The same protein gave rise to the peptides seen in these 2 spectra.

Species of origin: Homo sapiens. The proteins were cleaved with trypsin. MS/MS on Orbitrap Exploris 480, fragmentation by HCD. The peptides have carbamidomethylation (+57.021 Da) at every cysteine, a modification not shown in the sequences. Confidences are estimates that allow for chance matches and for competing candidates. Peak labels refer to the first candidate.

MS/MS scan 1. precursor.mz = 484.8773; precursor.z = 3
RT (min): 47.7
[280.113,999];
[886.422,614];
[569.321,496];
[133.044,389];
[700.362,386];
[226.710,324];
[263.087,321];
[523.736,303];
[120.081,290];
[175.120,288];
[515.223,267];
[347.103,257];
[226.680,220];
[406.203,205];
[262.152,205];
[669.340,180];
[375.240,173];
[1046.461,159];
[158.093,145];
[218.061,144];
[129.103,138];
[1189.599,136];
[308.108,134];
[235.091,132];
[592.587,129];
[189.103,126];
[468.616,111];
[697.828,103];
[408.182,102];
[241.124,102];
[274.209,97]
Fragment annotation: 175.120 -> y1+ +R, 262.152 -> y2+ +S, 375.240 -> y3+ +L, 569.321 -> y5+ +GH, 700.362 -> y6+ +M, 886.422 -> y8+ +GE, 1046.461 -> y9+ +C, 523.736 -> y9++, 308.108 -> b2+ +CF, 158.093 -> y1-NH3+, 406.203 -> y7-H2O++, 515.223 -> y9-NH3++, 133.044 -> a1+, 280.113 -> a2+, 218.061 -> int CG, 347.103 -> int CGE, 120.081 -> immonium F
Call: CFVCGEMGHLSR - secure

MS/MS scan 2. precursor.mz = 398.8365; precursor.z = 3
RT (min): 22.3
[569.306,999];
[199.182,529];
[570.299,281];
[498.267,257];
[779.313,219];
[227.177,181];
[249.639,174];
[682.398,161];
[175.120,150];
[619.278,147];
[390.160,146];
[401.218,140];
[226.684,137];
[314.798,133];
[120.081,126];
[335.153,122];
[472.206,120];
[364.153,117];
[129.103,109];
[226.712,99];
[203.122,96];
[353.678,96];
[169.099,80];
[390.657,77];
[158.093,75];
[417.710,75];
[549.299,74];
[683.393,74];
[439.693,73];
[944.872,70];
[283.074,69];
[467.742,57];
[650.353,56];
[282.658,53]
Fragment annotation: 175.120 -> y1+ +R, 335.153 -> y2+ +C, 472.206 -> y3+ +H, 619.278 -> y4+ +F, 779.313 -> y5+ +C, 390.160 -> y5++, 439.693 -> y6++ +V, 158.093 -> a2+, 120.081 -> immonium F
Call: NAMVCFHCR - secure

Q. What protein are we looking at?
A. Zinc finger CCHC domain-containing protein 9 (ZCCHC9, Q8N567).

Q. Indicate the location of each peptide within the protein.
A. NAMVCFHCR (126-134), CFVCGEMGHLSR (186-197).

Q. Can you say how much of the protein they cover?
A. They cover 8% of the protein, 21 of its 271 residues.